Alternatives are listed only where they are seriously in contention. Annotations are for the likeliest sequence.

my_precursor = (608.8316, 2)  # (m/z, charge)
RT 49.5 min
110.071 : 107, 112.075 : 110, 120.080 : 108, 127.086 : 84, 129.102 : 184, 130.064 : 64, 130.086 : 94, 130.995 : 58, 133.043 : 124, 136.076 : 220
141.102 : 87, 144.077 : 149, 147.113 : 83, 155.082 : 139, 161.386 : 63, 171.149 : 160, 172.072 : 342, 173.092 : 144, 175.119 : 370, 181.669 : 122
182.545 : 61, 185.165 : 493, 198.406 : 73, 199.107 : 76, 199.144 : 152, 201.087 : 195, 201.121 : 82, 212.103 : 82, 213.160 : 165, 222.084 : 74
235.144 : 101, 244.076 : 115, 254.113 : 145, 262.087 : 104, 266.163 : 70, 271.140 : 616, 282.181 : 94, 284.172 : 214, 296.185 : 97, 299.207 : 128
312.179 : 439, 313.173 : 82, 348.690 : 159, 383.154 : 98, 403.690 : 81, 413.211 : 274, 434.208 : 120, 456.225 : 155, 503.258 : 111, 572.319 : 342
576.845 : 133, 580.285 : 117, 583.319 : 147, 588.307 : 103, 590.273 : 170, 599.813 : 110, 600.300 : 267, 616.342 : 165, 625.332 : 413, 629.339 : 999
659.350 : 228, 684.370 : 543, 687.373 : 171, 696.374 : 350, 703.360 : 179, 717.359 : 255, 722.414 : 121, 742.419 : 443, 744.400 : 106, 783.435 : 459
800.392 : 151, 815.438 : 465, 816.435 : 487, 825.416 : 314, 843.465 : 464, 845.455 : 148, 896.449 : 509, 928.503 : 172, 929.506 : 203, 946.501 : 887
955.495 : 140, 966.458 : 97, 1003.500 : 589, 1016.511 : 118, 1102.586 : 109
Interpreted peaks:
y6	629.34
y9	1003.50
a2	185.17
y8	843.47
y7	742.42
y1	175.12
y5	572.32
b2	213.16
b4-H2O	456.23
imm(C(cam))	133.04
p-NH3^2+	599.81
y10	1102.59
Top candidate: IVC(+57.02)TLGPATQR picked at isotope +1 - fairly high; or GRGYVPAVQNR - very low
More than one peptide fits the precursor and some of the fragments.
PTMs: carbamidomethylation on C3
Chemical formula: C51H90N16O16S
Intensity explained: 24%
Observed mass: 1215.649 Da (M+1 peak)
Order taken from the database: P7-Q10

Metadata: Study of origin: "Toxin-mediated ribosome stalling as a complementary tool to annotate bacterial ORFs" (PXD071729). Sample: Mycobacterium tuberculosis H37Rv. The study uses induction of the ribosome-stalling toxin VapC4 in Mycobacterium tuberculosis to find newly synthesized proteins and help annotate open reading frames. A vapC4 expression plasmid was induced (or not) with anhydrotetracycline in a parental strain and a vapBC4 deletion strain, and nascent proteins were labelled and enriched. The sample was digested using trypsin. Source instrument: Orbitrap Eclipse.